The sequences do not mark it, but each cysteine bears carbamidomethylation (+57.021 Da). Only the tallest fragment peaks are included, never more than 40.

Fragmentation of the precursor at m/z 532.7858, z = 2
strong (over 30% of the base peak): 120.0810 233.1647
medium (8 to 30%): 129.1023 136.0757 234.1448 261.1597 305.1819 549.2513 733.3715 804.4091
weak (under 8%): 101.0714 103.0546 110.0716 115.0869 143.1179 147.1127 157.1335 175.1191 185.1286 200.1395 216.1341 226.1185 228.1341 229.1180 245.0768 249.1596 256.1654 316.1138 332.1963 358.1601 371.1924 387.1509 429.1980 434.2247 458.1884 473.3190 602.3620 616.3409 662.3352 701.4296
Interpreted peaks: 120.08 -> imm. F | 129.10 -> y1-H2O | 147.11 -> y1 | 157.13 -> internal LA-CO | 185.13 -> internal LA | 216.13 -> y2-H2O | 229.12 -> internal ID | 233.16 -> a2 | 234.14 -> y2 | 245.08 -> internal DE | 256.17 -> internal LAA | 261.16 -> b2 | 305.18 -> y3 | 316.11 -> internal DEA | 332.20 -> b3 | 358.16 -> internal IDE | 371.19 -> internal AAID | 429.20 -> internal AIDE | 434.22 -> y4 | 549.25 -> y5 | 662.34 -> y6 | 733.37 -> y7 | 804.41 -> y8
Rank 1: FLAAIDEASK
How sure: 0.99
PTMs: none; Formula: C48H77N11O16; Calculated mass: 1063.5550 Da; Mass error: +1.9 ppm; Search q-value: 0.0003; Taxon: Equus caballus; Precursor neutral mass: 1063.557 Da

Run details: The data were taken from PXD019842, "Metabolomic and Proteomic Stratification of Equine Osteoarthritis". The sample material stems from Equus caballus. Sample conditions: material: synovial fluid; extract: ProteoMiner depleted. Proteolysis was carried out with trypsin. The mass spectrometer used for acquisition was Q Exactive.